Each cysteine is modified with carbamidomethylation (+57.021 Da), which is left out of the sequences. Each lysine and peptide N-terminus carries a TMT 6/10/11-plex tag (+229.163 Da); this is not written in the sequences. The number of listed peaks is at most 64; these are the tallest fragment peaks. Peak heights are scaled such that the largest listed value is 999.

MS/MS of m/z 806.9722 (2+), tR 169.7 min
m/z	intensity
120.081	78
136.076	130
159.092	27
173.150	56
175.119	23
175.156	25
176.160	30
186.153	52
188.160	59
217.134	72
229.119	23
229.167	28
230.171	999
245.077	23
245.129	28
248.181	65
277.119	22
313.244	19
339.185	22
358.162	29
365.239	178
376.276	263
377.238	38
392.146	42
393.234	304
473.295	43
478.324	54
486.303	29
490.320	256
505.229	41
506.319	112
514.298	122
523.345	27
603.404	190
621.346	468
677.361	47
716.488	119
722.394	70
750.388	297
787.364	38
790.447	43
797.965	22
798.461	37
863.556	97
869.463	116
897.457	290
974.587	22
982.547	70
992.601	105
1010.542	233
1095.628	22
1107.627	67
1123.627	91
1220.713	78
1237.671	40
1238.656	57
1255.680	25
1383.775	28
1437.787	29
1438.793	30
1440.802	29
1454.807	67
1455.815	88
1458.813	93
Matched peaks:
- y1, 376.276
- y2, 490.320
- y3, 603.404
- y4, 716.488
- y5, 863.556
- y6, 992.601
- y7, 1107.627
- y8, 1220.713
- b1, 393.234
- b2, 506.319
- b3, 621.346
- b4, 750.388
- b5, 897.457
- b6, 1010.542
- b7, 1123.627
- b8, 1237.671
- y2-NH3, 473.295
- y6-H2O, 974.587
- a1, 365.239
- a2, 478.324
- a4, 722.394
- a5, 869.463
- a6, 982.547
- a7, 1095.628
- precursor-H2O++, 797.965
- precursor-NH3++, 798.461
- internal-LD, 229.119
- internal-DE, 245.077
- internal-EF, 277.119
- internal-LDE, 358.162
- internal-DEF, 392.146
- internal-LDEF, 505.229
- imm(F), 120.081
- imm(Y), 136.076
- intact tag, 230.171
Assignment: YLDEFLLNK
Assignment confidence: confident
Modified residues: only the fixed ones | Formula: C71[13C]8H123N13[15N]2O20 | Calculated monoisotopic mass: 1611.9278 Da | Precursor mass error: +1.3 ppm | Intensity explained: 80% | Bonds covered: 8 of 8 | Protein: Unconventional myosin-IXb (MYO9B, Q13459) | Neutral mass: 1611.930 Da

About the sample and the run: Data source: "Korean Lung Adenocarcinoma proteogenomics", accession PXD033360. The sample was sourced from Homo sapiens. Conditions of this sample: material: lung tissue; clinical group: never-smoker lung adenocarcinoma without EGFR or ALK alteration; extract: tryptic peptides, high-pH reversed-phase fraction, global proteome; fraction: 9. The digest was prepared with trypsin. The fragmentation method was HCD, and the measurements were made on Q Exactive.